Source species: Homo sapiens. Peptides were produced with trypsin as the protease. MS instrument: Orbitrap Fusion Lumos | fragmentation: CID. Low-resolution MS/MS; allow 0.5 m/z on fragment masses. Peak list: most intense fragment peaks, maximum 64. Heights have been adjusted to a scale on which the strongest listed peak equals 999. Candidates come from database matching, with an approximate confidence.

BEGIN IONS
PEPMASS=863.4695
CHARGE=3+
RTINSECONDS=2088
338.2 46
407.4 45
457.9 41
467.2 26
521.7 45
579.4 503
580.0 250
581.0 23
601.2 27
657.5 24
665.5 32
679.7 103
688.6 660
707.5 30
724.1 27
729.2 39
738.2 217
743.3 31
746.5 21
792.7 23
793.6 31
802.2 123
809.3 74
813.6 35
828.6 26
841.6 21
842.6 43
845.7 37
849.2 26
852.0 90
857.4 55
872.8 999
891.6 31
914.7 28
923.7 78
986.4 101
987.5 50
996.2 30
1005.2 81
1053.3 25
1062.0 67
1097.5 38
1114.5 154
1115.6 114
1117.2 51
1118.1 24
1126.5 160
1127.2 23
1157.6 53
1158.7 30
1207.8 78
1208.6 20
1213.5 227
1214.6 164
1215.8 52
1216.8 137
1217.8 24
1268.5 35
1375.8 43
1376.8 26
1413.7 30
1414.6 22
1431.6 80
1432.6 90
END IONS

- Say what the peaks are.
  {"y2": 338.2, "b3++": 407.4, "b4++": 457.9, "y3": 467.2, "b6++": 579.4, "b7++": 688.6, "b8++": 738.2, "y5": 743.3, "b9++": 802.2, "b3": 813.6, "b4": 914.7, "b11++": 923.7, "y7": 986.4, "y7 isotope": 987.5, "b12++": 1005.2, "y8-NH3": 1097.5, "y8": 1114.5, "y8 isotope": 1115.6, "b14++": 1126.5, "b6": 1157.6, "b6 isotope": 1158.7, "b15++": 1207.8, "y9": 1213.5, "y9 isotope": 1214.6, "b7": 1375.8, "b7 isotope": 1376.8, "y10": 1431.6}

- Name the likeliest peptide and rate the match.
  [TMT6plex]-K[TMT6plex]LLTQDW[Dioxidation]VQENYLEYR - strong

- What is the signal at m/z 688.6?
  Ion: b7++. m/z: 688.6. Corresponds to the first 7 residues (KLLTQDW), charge 2+.